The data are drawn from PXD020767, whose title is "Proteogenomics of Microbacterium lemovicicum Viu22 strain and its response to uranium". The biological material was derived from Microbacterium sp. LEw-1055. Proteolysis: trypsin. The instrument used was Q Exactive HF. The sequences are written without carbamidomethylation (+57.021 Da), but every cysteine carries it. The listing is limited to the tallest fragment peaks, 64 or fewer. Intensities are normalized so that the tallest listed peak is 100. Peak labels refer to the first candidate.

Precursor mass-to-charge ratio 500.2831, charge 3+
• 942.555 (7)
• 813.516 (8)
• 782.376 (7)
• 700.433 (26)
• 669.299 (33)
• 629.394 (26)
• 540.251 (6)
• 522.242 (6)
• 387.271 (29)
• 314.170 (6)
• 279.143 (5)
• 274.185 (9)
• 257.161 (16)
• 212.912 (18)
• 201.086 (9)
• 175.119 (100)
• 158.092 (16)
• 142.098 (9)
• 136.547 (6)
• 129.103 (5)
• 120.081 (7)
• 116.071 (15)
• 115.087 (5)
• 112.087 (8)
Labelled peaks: 175.119 y1 +R, 274.185 y2 +V, 387.271 y3 +I, 629.394 y5 +EI, 700.433 y6 +A, 813.516 y7 +L, 942.555 y8 +E, 279.143 b4++, 158.092 y1-NH3, 257.161 y2-NH3, 540.251 b4-NH3, 669.299 b5-NH3, 782.376 b6-NH3, 201.086 internal-AE, 314.170 internal-ELA, 112.087 imm R-NH3
Candidates, best first:
1) ERRDELAEIIVR (prob. 0.99)
Mods: none | Error: +0.8 ppm | Matched intensity: 82%